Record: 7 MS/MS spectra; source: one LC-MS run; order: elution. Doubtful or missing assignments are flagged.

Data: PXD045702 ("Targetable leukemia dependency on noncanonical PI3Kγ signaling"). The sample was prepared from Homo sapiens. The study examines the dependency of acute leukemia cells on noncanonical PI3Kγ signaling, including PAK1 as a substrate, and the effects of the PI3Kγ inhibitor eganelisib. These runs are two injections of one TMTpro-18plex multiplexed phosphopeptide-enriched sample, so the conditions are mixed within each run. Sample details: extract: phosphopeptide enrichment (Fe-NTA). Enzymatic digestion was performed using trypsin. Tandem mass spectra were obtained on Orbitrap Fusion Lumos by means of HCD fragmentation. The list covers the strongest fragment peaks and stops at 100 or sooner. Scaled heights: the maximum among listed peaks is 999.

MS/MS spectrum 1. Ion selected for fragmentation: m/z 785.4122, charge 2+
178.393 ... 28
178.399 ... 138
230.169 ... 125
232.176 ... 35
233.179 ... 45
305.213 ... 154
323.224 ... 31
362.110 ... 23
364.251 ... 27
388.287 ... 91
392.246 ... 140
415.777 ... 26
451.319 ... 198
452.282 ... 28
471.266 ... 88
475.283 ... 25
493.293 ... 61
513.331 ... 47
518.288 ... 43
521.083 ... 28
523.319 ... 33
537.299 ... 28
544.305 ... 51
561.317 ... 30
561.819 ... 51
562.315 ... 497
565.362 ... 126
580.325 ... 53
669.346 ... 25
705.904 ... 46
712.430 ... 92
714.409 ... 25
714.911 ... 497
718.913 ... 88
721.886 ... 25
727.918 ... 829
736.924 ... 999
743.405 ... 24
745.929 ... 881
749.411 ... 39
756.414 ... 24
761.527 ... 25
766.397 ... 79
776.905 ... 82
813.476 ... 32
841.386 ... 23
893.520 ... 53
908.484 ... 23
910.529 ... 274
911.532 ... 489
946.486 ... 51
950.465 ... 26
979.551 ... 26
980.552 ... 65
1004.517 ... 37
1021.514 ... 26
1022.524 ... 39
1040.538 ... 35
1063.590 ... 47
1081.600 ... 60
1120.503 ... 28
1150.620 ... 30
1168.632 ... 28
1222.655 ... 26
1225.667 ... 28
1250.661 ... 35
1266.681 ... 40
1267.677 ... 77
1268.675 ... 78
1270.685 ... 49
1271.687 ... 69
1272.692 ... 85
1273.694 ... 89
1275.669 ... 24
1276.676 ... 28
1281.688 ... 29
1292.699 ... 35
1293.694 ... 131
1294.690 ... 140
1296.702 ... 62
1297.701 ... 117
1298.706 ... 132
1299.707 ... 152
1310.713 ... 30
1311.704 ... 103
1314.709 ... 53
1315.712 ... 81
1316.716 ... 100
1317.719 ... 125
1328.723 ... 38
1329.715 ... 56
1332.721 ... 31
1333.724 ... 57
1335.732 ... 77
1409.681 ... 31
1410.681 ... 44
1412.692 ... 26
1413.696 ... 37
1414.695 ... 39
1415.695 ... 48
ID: (tmtpro)-STS(ph)PTFNK(tmtpro) (almost certain, 99%)
Fragment annotation:
451.319,y1
565.362,y2
712.430,y3
813.476,y4
910.529,y5
392.246,b1
493.293,b2
979.551,y6-H3PO4
475.283,b2-H2O
562.315,b3-H3PO4
364.251,a1
305.213,cleaved tag

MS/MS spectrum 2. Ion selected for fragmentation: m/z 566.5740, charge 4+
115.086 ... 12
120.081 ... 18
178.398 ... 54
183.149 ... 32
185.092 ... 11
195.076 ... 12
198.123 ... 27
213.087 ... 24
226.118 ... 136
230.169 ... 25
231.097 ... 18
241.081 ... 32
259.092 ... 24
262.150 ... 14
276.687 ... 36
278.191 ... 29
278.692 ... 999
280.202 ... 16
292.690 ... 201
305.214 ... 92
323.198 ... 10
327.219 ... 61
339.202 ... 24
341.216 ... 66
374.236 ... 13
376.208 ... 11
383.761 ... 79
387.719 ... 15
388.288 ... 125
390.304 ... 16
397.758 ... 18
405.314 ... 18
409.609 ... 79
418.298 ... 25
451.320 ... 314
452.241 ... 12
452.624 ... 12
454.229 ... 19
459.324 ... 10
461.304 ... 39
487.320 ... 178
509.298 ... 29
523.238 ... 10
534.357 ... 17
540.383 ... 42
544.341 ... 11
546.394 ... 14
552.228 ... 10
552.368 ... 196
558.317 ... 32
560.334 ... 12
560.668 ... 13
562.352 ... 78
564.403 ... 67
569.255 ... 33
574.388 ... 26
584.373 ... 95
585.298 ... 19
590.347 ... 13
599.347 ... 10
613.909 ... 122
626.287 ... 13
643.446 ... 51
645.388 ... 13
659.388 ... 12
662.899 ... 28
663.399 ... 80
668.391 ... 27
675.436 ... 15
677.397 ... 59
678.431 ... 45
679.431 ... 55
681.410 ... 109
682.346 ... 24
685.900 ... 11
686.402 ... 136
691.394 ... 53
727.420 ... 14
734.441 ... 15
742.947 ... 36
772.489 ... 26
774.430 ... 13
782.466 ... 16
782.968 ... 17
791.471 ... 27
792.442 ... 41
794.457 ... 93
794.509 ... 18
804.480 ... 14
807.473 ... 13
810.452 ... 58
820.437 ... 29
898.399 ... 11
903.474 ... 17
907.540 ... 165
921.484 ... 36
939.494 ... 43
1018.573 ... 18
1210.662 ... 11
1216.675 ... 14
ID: (tmtpro)-IS(ph)PPIK(tmtpro)EEETK(tmtpro) (almost certain, 99%)
Fragment annotation:
451.320,y1
552.368,y2
276.687,y2 2+
681.410,y3
810.452,y4
939.494,y5
686.402,y6 2+
742.947,y7 2+
791.471,y8 2+
560.334,y9 3+
418.298,b1
585.298,b2
682.346,b3
662.899,b6 2+
727.420,b7 2+
534.357,y2-H2O
663.399,y3-H2O
792.442,y4-H2O
921.484,y5-H2O
677.397,y6-H2O 2+
782.466,y8-H2O 2+
487.320,b2-H3PO4
584.373,b3-H3PO4
794.509,b5-H3PO4
613.909,b6-H3PO4 2+
678.431,b7-H3PO4 2+
807.473,b9-H3PO4 2+
390.304,a1
643.446,internal-PIK(tmtpro)
675.436,internal-IK(tmtpro)E
691.394,internal-K(tmtpro)EE
772.489,internal-PIK(tmtpro)E
804.480,internal-IK(tmtpro)EE
820.437,internal-K(tmtpro)EEE
305.214,cleaved tag
560.668,y9 3+ iso1
782.968,y8-H2O 2+ iso1

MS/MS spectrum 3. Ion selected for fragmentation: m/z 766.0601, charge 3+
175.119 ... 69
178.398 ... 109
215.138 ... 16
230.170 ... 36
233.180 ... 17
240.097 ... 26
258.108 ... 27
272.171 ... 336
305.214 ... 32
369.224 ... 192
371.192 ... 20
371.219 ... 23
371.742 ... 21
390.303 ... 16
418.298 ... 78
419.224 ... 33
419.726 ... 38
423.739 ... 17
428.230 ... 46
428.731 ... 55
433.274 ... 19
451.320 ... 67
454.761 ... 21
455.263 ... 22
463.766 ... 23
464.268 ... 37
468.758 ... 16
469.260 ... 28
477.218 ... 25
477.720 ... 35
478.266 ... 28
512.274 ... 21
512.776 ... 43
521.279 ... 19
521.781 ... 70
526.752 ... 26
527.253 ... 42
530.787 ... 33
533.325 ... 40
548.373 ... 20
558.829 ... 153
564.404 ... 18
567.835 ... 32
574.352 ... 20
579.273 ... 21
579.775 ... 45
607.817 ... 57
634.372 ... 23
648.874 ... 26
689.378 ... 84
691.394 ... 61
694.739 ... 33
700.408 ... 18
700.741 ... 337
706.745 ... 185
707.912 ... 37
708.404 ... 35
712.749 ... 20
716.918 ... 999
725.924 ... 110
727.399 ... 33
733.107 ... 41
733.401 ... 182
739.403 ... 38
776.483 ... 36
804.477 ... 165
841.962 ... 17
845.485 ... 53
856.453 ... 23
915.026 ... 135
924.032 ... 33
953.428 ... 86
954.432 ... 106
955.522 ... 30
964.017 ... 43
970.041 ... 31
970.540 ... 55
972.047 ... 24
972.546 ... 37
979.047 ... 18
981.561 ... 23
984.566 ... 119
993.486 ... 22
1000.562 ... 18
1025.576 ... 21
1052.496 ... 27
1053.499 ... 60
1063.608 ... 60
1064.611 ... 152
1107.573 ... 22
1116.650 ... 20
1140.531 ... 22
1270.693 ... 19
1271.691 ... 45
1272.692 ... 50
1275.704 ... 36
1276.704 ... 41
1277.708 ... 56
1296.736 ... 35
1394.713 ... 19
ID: (tmtpro)-ISEGLPT(ph)PTK(tmtpro)MT(ph)PR (more likely than not, 70%); or (tmtpro)-ISEGLPT(ph)PT(ph)K(tmtpro)MTPR (less likely, 25%)
Fragment annotation for the leading candidate:
175.119,y1
272.171,y2
607.817,y7 2+
418.298,b1
634.372,b3
691.394,b4
804.477,b5
1116.650,y7-H3PO4
558.829,y7-H3PO4 2+
1394.713,y9-H3PO4
984.566,b7-H3PO4
964.017,b12-H3PO4 2+
390.303,a1
776.483,a5
733.401,p-H3PO4 3+
305.214,cleaved tag

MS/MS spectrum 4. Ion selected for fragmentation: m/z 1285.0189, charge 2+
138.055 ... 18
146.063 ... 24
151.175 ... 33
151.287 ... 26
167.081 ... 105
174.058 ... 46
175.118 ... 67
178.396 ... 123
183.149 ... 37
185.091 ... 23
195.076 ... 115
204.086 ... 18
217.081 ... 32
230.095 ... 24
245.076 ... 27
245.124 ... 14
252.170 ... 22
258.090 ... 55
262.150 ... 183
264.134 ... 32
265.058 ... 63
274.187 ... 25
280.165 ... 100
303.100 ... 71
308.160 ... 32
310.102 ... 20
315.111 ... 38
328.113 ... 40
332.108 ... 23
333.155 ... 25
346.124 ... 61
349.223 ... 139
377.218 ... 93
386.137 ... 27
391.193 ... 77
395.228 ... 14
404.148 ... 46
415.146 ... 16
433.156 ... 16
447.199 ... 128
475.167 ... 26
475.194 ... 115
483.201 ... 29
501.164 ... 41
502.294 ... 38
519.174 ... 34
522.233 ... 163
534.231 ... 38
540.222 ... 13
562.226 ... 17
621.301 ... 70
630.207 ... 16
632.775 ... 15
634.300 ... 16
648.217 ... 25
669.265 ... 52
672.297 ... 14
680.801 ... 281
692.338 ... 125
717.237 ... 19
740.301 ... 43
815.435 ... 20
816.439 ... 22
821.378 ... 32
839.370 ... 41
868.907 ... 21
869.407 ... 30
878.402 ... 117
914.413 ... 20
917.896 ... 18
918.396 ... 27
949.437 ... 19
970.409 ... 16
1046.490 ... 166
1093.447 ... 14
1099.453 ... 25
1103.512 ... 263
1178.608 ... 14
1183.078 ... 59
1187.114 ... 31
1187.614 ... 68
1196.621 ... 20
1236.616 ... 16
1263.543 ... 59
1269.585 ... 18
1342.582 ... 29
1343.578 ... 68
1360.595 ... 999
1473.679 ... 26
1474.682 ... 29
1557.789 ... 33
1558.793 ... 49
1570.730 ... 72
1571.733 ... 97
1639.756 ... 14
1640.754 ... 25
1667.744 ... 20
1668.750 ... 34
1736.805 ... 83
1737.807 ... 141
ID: (ac)-METDESPS(ph)PLPC(cam)GPAGEAVMESR (almost certain, 99%)
Fragment annotation:
175.118,y1
262.150,y2
391.193,y3
522.233,y4
621.301,y5
692.338,y6
821.378,y7
878.402,y8
949.437,y9
1046.490,y10
1103.512,y11
1263.543,y12
1360.595,y13
680.801,y13 2+
1473.679,y14
1570.730,y15
917.896,y17 2+
174.058,b1
303.100,b2
404.148,b3
519.174,b4
648.217,b5
245.124,y2-NH3
1342.582,y13-H2O
1343.578,y13-NH3
1639.756,y16-H3PO4
1736.805,y17-H3PO4
868.907,y17-H3PO4 2+
386.137,b3-H2O
501.164,b4-H2O
630.207,b5-H2O
717.237,b6-H2O
146.063,a1
167.081,internal-SP-H2O
185.091,internal-SP
217.081,internal-TD
230.095,internal-PC(cam)-CO
245.076,internal-DE
258.090,internal-PC(cam)
265.058,internal-PS(ph)
315.111,internal-PC(cam)G
328.113,internal-ETD-H2O
332.108,internal-DES
346.124,internal-ETD
433.156,internal-TDES
475.167,internal-ETDE
475.194,internal-PS(ph)PL
483.201,internal-PC(cam)GPA
540.222,internal-PC(cam)GPAG
869.407,y17-H3PO4 2+ iso1
918.396,y17 2+ iso1
1474.682,y14 iso1
1571.733,y15 iso1
1640.754,y16-H3PO4 iso1
1737.807,y17-H3PO4 iso1

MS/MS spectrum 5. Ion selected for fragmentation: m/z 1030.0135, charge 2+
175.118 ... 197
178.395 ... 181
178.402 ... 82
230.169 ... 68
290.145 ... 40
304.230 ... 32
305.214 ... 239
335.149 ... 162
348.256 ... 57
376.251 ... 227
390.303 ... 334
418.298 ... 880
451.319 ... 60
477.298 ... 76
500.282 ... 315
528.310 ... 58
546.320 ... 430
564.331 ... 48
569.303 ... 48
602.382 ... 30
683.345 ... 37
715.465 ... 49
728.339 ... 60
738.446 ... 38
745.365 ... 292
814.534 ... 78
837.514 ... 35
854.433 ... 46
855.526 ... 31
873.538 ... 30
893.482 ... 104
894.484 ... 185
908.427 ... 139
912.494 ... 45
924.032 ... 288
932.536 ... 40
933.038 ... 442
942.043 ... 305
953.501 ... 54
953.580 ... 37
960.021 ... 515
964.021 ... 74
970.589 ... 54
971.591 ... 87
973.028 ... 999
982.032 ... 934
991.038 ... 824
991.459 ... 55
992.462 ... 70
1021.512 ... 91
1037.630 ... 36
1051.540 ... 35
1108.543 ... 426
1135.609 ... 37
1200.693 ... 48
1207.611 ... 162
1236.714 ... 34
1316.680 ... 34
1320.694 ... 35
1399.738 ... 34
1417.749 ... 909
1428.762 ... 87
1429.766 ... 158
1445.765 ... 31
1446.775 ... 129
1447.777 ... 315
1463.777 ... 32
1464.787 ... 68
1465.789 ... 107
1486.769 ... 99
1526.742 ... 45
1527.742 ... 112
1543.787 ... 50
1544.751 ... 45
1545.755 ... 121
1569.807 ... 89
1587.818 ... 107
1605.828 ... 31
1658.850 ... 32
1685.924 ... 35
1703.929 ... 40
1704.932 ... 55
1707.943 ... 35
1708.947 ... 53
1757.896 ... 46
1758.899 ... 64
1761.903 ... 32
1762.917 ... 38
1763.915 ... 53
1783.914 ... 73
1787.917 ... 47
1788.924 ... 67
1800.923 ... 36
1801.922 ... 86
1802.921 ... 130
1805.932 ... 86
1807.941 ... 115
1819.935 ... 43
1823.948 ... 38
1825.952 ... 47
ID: (tmtpro)-IPSIVSS(ph)PLNS(ph)PLDR (more likely than not, 70%); or (tmtpro)-IPSIVS(ph)SPLNS(ph)PLDR (less likely, 30%)
Fragment annotation for the leading candidate:
175.118,y1
290.145,y2
500.282,y4
991.459,y8
418.298,b1
602.382,b3
715.465,b4
814.534,b5
569.303,y5-H3PO4
683.345,y6-H3PO4
893.482,y8-H3PO4
970.589,b7-H3PO4
390.303,a1
305.214,cleaved tag

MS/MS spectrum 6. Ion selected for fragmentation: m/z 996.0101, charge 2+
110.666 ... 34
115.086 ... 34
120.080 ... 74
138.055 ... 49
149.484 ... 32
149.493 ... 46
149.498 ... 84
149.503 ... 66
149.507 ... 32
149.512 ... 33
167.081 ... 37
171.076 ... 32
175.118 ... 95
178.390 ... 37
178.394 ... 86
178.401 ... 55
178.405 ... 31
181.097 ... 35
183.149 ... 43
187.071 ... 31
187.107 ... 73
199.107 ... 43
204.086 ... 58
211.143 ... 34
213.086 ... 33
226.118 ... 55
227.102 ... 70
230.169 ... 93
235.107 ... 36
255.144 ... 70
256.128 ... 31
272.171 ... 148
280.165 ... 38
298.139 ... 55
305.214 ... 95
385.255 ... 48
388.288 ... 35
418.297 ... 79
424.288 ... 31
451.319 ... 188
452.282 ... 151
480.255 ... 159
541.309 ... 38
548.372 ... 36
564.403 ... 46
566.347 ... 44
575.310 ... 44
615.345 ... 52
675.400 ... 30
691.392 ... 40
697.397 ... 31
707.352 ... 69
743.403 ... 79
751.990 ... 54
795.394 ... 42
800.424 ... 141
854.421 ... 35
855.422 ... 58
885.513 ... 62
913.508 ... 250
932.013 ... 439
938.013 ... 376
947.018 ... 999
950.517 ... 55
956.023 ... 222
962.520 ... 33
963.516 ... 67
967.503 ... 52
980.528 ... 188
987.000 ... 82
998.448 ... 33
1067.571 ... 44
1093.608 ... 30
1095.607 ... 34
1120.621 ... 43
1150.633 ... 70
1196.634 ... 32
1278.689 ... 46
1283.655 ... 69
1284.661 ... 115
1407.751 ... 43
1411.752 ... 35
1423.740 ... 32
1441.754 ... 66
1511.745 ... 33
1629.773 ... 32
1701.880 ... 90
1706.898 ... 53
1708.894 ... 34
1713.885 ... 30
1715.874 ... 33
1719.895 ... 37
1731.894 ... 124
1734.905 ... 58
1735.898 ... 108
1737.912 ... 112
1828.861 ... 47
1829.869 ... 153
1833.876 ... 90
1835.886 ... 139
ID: (tmtpro)-FYQGLPWGVS(ph)SLPR (about even, 55%); or (tmtpro)-FYQGLPWGVSS(ph)LPR (about even, 45%)
Fragment annotation for the leading candidate:
175.118,y1
272.171,y2
385.255,y3
452.282,b1
615.345,b2
743.403,b3
800.424,b4
913.508,b5
1196.634,b7
255.144,y2-NH3
541.309,y5-H3PO4
697.397,y7-H3PO4
980.528,y9-H3PO4
1093.608,y10-H3PO4
1150.633,y11-H3PO4
1278.689,y12-H3PO4
1441.754,y13-H3PO4
424.288,a1
885.513,a5
947.018,p-H3PO4 2+
987.000,p-H2O 2+
120.080,F immonium
305.214,cleaved tag

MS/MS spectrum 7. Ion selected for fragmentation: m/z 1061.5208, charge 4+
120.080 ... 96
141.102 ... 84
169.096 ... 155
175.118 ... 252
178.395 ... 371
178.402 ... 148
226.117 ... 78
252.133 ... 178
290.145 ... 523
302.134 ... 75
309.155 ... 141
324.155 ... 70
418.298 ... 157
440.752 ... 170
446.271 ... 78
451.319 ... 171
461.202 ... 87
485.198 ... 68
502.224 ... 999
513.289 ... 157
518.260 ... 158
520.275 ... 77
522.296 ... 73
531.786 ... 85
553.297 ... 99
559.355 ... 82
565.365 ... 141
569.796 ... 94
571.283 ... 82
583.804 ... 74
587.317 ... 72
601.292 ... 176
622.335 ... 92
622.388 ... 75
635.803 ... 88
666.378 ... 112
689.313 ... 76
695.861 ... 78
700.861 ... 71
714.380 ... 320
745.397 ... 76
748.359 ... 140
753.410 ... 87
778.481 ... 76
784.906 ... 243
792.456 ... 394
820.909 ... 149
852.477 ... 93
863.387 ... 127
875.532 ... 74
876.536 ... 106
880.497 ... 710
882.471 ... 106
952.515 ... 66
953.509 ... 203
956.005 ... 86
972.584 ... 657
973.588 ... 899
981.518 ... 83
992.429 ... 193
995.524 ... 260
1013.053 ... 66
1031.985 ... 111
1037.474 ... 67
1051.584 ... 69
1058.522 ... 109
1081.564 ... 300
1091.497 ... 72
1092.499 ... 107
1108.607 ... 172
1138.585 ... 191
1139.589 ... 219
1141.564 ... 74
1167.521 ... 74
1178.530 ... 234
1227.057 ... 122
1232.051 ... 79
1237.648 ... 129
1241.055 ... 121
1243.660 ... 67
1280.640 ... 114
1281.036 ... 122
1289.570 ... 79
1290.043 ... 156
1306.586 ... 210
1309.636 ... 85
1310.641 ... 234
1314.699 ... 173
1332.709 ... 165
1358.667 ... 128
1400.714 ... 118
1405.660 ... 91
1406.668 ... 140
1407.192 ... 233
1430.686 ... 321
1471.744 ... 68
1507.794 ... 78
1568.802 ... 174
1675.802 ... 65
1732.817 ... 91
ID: (tmtpro)-LFGTS(ph)PATEAAPPPPEPVPAAEGPATVQSVEDFVPDDR (more likely than not, 70%); or (tmtpro)-LFGT(ph)SPATEAAPPPPEPVPAAEGPATVQSVEDFVPDDR (less likely, 20%)
Fragment annotation for the leading candidate:
175.118,y1
290.145,y2
502.224,y4
601.292,y5
748.359,y6
863.387,y7
992.429,y8
1091.497,y9
1178.530,y10
1306.586,y11
1405.660,y12
1358.667,y26 2+
1407.192,y27 2+
418.298,b1
565.365,b2
622.388,b3
1058.522,b7
1430.686,b11
485.198,y4-NH3
1289.570,y11-NH3
792.456,b5-H3PO4
1141.564,b8-H2O
1332.709,b11-H3PO4
226.117,internal-GPA
302.134,internal-ATE
324.155,internal-PPE
518.260,internal-PPPPE
520.275,internal-PPEPV
120.080,F immonium
1406.668,y12 iso1